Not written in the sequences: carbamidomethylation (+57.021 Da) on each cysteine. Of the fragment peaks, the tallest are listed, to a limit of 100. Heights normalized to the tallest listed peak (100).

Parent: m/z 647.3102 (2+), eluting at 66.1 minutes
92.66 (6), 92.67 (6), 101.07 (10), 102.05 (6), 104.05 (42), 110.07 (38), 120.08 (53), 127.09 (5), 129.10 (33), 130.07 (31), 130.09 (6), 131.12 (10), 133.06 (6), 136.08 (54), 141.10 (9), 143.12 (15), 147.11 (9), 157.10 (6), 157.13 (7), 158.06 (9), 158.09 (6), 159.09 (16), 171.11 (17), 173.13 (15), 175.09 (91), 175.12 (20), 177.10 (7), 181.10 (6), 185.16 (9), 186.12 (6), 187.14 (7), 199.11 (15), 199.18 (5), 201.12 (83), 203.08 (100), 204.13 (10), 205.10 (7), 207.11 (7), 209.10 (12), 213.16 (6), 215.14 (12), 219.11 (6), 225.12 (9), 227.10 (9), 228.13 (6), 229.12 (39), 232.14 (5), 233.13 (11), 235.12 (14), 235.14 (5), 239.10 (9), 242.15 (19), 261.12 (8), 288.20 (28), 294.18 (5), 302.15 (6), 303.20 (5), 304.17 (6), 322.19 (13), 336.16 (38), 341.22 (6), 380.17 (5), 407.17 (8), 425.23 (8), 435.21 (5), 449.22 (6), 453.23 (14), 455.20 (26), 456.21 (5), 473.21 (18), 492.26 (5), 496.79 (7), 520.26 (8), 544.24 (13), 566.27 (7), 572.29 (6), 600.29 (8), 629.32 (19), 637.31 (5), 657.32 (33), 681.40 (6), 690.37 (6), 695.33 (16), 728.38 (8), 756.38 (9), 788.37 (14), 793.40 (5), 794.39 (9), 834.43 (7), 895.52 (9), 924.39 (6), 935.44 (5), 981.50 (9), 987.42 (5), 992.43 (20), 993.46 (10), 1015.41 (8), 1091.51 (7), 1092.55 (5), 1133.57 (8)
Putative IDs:
- MAVGFMLAHPYG (99%)
Calculated monoisotopic mass: 1292.6046 Da; Share of listed intensity explained: 39%; Bond coverage: 8 of 11; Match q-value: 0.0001; Stretches of unproven order: M1-A2, M6-L7, Y11-G12
Identified fragments: 203.08 b2, 175.09 a2, 136.08 imm Y, 120.08 imm F, 104.05 imm M, 110.07 imm H, 336.16 y3, 455.20 y4-H2O, 473.21 y4, 788.37 y7, 453.23 internal MLAH, 322.19 internal LAH, 544.24 y5, 239.10 y2, 1091.51 y10, 302.15 b3, 228.13 internal AVG, 304.17 internal VGF, 449.22 internal GFML, 435.21 internal VGFM, 935.44 y8

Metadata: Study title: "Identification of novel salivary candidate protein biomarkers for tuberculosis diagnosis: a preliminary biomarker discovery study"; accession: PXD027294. Organism of origin: Homo sapiens. Protease for the digest: trypsin. Spectra from Q Exactive, fragmentation method HCD.